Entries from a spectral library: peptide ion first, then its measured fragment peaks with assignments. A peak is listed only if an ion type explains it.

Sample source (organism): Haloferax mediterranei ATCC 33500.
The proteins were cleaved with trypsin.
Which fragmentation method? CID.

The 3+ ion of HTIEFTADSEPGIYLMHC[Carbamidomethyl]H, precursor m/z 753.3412
70.06	15	imm. P
74.06	17	imm. T
86.10	48	imm. L/I
102.06	41	imm. E
110.07	49	imm. H
136.08	25	imm. Y
155.08	44	int. PG
156.08	55	y1+
239.11	35	b2+
249.12	16	int. FT
277.15	15	int. IY
430.68	29	y6++
453.17	18	y3+
564.26	100	y9++
584.21	13	y4+
628.31	12	b5+
628.79	14	y10++
697.29	16	y5+
747.33	31	parent-H2O+++
747.67	52	parent-NH3+++
860.35	26	y6+
915.42	25	b8+
973.43	14	y7+
984.43	17	b9-H2O+
1113.48	24	b10-H2O+
1127.51	19	y9+
1131.50	33	b10+
Confidence: high, 99%